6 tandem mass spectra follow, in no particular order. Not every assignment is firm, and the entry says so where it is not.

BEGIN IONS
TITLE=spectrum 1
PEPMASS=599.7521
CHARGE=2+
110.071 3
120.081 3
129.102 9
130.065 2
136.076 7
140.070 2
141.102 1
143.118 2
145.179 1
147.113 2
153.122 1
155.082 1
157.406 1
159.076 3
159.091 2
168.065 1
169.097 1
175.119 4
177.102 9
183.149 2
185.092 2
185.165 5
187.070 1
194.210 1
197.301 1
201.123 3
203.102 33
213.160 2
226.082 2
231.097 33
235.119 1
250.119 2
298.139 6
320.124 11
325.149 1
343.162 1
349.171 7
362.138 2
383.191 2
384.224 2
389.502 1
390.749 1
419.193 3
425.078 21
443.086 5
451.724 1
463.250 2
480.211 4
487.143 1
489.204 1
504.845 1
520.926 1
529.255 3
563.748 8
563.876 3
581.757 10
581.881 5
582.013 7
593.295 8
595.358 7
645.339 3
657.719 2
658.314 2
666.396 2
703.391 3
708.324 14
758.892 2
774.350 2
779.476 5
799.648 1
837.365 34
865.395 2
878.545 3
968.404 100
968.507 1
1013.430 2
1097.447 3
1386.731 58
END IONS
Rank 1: TEMEDLMS[Formyl]SK, 45%; or TEMEDLMSS[Formyl]K, 45%
Explained peaks, taking the likeliest candidate: y1-H2O 129.10 | y1 147.11 | a2 203.10 | b2 231.10 | y3 349.17 | b3 362.14 | y4 480.21 | internal MEDL 489.20 | y5 593.30 | y6 708.32 | y7 837.37 | y8 968.40 | y9 1097.45

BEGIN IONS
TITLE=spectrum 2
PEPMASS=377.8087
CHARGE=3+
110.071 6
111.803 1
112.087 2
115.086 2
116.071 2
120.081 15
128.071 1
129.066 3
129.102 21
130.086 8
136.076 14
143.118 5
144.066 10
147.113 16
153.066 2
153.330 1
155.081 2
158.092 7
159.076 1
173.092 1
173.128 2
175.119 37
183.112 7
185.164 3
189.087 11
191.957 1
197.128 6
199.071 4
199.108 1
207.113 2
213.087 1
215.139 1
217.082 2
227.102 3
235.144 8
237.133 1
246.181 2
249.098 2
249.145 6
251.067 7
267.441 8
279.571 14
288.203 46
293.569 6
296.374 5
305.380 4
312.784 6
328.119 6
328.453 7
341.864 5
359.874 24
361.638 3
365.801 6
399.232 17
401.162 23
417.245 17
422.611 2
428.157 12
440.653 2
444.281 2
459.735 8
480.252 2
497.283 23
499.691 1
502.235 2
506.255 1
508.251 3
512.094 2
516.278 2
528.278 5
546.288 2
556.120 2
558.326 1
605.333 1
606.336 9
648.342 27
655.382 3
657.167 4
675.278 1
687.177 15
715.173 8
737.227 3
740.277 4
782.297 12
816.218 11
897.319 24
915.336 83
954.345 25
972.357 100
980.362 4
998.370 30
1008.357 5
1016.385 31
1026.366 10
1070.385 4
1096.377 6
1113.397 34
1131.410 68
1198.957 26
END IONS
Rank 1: DTDSEEEIR + a calcium ion in place of two protons (+37.947 Da) (site open), 90%
Explained peaks: imm(R-NH3) 112.09 | y1-NH3 158.09 | y1 175.12 | a2 189.09 | b2-H2O 199.07 | b2 217.08 | y2 288.20 | y3-H2O 399.23 | y3 417.25 | y8-H2O^2 499.69 | y4-H2O 528.28 | y4 546.29 | a6 687.18 | b6 715.17 | y7-H2O 897.32 | y7 915.34 | y8-H2O 998.37 | y8 1016.39 | precursor 1131.41

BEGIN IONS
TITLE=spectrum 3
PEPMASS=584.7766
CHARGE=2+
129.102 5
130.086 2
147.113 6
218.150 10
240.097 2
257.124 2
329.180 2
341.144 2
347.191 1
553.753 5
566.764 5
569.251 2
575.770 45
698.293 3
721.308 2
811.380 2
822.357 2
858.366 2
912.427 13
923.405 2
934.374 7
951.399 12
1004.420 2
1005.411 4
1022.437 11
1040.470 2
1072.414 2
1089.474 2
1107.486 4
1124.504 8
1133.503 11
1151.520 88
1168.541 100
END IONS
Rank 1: QQTLEAEEAK + a sodium ion in place of a proton (+21.982 Da) (site open), 90%
Explained peaks: y1-H2O 129.10 | y1-NH3 130.09 | y1 147.11 | y2 218.15 | b2-NH3 240.10 | b2 257.12 | y3-H2O 329.18 | b3-NH3 341.14 | y3 347.19 | y5 569.25 | precursor-H2O^2 575.77 | y6 698.29 | y7 811.38 | b7 822.36 | y8 912.43 | a8 923.41 | b8-NH3 934.37 | b8 951.40 | b9-H2O 1004.42 | b9-NH3 1005.41 | b9 1022.44 | precursor 1168.54

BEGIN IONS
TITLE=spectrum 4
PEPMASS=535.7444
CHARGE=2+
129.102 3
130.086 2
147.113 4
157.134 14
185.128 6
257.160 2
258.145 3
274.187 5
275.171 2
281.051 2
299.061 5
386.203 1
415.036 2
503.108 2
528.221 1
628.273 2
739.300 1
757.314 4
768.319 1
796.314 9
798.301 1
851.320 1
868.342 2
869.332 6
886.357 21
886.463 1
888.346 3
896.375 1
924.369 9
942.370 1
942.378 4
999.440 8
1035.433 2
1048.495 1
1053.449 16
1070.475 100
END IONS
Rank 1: ALEEAMEQK plus a sodium ion in place of a proton (+21.982 Da), site not determined, 90%
Explained peaks: y1-H2O 129.10 | y1-NH3 130.09 | y1 147.11 | a2 157.13 | b2 185.13 | y2-H2O 257.16 | y2-NH3 258.15 | y2 275.17 | y3-H2O 386.20 | y6-H2O 739.30 | y6 757.31 | a7 768.32 | b7 796.31 | y7-H2O 868.34 | y7-NH3 869.33 | y7 886.36 | a8 896.38 | b8 924.37 | y8 999.44 | precursor 1070.48

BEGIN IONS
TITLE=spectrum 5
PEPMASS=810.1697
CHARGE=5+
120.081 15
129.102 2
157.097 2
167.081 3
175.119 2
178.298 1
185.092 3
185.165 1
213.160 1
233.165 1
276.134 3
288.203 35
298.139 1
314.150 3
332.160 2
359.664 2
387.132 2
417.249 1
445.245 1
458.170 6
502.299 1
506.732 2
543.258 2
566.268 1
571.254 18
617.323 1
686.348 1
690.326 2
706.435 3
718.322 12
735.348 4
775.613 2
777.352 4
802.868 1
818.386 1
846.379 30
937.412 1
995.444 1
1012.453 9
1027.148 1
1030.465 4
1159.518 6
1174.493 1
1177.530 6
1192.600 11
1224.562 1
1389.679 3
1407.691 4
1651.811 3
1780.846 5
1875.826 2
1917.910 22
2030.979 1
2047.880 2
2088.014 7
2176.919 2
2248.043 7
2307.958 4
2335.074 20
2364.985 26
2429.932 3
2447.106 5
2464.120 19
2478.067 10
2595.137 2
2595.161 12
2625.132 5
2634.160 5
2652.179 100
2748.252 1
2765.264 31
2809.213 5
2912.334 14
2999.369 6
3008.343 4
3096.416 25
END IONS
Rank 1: C[Carbamidomethyl]PEALFQPSFLGMESC[Carbamidomethyl]GIHETTFNSIMK[Carbamidomethyl]C[Carbamidomethyl]DVDIR, 15%; or C[Carbamidomethyl]PEALFQPSFLGMESC[Carbamidomethyl]GIHETTFNSIM[Carbamidomethyl]KC[Carbamidomethyl]DVDIR, 10%
Explained peaks, taking the likeliest candidate: imm(F) 120.08 | y1 175.12 | y2 288.20 | internal PEA 298.14 | internal PSF-H2O 314.15 | internal PSF 332.16 | b3 387.13 | internal PSFL 445.25 | b4 458.17 | y4 502.30 | a5 543.26 | b5 571.25 | y5 617.32 | internal PEALFQ 686.35 | a6 690.33 | b6 718.32 | y6 777.35 | a7 818.39 | b7 846.38 | b9-H2O 1012.45 | b9 1030.47 | y29^3 1159.52 | b10 1177.53 | y19-H2O 2335.07 | y25-H2O 2999.37

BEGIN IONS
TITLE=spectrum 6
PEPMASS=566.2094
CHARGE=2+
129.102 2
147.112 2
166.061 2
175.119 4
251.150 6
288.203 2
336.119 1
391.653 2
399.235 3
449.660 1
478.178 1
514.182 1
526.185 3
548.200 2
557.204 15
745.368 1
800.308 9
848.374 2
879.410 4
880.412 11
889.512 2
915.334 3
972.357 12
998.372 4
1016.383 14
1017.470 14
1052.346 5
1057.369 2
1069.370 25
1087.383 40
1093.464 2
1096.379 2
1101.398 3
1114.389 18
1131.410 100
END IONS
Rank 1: DTDSEEEIR with a calcium ion in place of two protons (+37.947 Da) (unlocalised), 90%
Explained peaks: y1 175.12 | y2 288.20 | y6-H2O^2 391.65 | y3-H2O 399.24 | y7-NH3^2 449.66 | precursor-H2O^2 557.20 | y6 800.31 | y7 915.33 | y8-H2O 998.37 | y8 1016.38 | precursor 1131.41

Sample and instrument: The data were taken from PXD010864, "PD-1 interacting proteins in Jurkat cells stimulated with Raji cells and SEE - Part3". Organism of origin: Homo sapiens. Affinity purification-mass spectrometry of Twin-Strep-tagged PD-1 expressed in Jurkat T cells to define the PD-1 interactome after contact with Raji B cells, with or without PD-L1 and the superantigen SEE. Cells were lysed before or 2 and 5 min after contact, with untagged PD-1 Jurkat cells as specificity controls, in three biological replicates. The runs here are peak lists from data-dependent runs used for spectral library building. The protease here was trypsin. Note that the instrument was Orbitrap Fusion Lumos. Fragment m/z values are singly charged equivalents where a charge could be assigned, and as recorded otherwise.